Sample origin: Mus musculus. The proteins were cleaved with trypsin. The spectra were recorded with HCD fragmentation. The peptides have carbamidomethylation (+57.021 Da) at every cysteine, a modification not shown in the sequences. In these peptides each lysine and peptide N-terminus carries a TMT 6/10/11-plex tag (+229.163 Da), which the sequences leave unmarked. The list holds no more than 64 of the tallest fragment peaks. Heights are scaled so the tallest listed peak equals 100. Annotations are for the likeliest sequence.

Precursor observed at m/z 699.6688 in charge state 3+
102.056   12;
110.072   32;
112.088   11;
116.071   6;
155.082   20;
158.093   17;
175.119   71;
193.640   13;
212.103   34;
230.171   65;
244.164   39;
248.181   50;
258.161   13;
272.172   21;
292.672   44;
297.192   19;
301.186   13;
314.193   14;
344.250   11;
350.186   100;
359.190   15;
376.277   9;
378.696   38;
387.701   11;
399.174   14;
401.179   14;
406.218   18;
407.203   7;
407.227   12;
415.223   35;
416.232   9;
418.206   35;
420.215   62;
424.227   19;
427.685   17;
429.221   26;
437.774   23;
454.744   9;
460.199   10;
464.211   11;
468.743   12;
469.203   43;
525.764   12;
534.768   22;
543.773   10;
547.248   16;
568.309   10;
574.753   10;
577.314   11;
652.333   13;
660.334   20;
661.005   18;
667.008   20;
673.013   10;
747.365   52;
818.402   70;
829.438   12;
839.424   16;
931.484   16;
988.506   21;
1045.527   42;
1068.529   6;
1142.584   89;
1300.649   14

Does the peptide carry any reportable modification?
Yes, it bears phosphorylation on S3.

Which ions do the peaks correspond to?
175.12 y1
418.21 y3
547.25 y4
660.33 y5
747.37 y6
818.40 y7
931.48 y8
988.51 y9
1045.53 y10
1142.58 y11
1300.65 y13
193.64 b1++
258.16 b2++
399.17 b4++
427.69 b5++
158.09 y1-NH3
401.18 y3-NH3
292.67 b3-H3PO4++
350.19 b4-H3PO4++
378.70 b5-H3PO4++
429.22 b6-H3PO4++
469.20 b6-H2O++
1068.53 b9-H3PO4
534.77 b9-H3PO4++
574.75 b9-H2O++
667.01 p-H3PO4+++
155.08 internal PG
212.10 internal PGG
102.06 imm(E)
112.09 imm(R-NH3)
230.17 whole tag

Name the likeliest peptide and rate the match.
RES[Phospho]DGTPGGLASLENER
ID confidence: 0.99